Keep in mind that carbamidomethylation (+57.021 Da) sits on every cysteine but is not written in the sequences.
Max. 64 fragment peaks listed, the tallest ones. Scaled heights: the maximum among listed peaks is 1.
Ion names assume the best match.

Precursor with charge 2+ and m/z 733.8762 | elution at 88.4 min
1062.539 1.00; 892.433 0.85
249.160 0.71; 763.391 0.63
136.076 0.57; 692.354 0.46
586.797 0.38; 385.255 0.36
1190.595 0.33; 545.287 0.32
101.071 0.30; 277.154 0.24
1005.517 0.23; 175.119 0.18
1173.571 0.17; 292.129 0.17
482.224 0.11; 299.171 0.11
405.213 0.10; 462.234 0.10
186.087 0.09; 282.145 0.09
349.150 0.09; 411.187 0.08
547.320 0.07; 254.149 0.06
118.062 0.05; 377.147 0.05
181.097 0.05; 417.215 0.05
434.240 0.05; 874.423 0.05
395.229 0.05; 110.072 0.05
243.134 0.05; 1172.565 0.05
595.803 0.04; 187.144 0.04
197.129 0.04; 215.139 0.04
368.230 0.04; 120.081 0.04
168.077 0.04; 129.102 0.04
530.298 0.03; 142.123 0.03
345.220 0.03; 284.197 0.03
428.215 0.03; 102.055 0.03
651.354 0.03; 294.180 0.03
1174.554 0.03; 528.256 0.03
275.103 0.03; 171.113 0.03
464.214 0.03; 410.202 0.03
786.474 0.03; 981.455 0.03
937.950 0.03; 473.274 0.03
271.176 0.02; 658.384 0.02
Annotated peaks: 175.119 y(1), 385.255 y(3), 545.287 y(4), 692.354 y(5), 763.391 y(6), 892.433 y(7), 1005.517 y(8), 1062.539 y(9), 1190.595 y(10), 595.803 y(10)²⁺, 277.154 b(2), 405.213 b(3), 462.234 b(4), 271.176 y(2)-NH3, 368.230 y(3)-NH3, 528.256 y(4)-NH3, 874.423 y(7)-H2O, 1173.571 y(10)-NH3, 586.797 y(10)-H2O²⁺, 249.160 a(2), 434.240 a(4), 171.113 int GL, 186.087 int QG, 215.139 int LE-CO, 243.134 int LE, 292.129 int YQ, 299.171 int QGL, 349.150 int YQG, 428.215 int QGLE, 101.071 immonium Q, 102.055 immonium E, 120.081 immonium F, 136.076 immonium Y
Leading candidate: LYQGLEAFCPLR [99%]
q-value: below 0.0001; Protein match: 3-isopropylmalate dehydrogenase (leuB, Q8X9Z9); Position in protein: 113-124; Measured neutral mass: 1465.738 Da

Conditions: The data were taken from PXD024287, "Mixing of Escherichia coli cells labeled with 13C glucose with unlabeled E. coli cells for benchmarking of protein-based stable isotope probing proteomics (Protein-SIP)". Source organism: Escherichia coli. Experimental condition: strain: K-12; material: cell pellet; medium: M9 minimal medium with glucose. Digestion enzyme: trypsin. The mass spectrometer used was Q Exactive Plus, with HCD as the fragmentation method.